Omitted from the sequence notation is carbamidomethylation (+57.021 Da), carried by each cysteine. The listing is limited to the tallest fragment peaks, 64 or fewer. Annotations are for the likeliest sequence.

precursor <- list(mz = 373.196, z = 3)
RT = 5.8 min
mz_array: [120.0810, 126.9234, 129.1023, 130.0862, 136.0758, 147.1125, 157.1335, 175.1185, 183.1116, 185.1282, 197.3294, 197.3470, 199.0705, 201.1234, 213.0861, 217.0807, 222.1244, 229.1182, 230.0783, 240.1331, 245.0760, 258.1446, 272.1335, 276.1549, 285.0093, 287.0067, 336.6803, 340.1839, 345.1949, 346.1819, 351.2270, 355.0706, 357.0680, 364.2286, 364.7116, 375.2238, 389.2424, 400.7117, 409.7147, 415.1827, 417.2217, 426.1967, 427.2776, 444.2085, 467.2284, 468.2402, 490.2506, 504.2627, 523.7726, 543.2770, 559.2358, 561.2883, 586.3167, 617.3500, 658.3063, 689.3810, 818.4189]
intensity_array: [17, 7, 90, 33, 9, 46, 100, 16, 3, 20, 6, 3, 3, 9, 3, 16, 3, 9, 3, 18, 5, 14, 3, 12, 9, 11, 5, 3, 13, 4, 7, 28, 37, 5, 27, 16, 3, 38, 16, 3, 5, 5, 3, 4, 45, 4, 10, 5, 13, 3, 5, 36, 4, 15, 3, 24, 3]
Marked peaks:
147.1125 → y1
276.1549 → y2
375.2238 → y3
490.2506 → y4
561.2883 → y5
689.3810 → y6
345.1949 → y6^2
818.4189 → y7
409.7147 → y7^2
467.2284 → y8^2
523.7726 → y9^2
185.1282 → b2
129.1023 → y1-H2O
130.0862 → y1-NH3
258.1446 → y2-H2O
543.2770 → y5-H2O
336.6803 → y6-NH3^2
400.7117 → y7-H2O^2
157.1335 → a2
201.1234 → int. LD-CO
217.0807 → int. DE-CO
229.1182 → int. LD
245.0760 → int. DE
415.1827 → int. ADVE
444.2085 → int. DEKA
Match: ALDEKADVEK, 99%
Chemical formula: C47H80N12O19; Calculated mass: 1116.5663 Da; Intensity explained: 68%; Backbone bonds with an ion: 9 of 9; Neutral mass: 1116.566 Da; Order not shown by the fragments: none

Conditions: Proteolytic enzyme: trypsin. The technique used to fragment the peptides was HCD.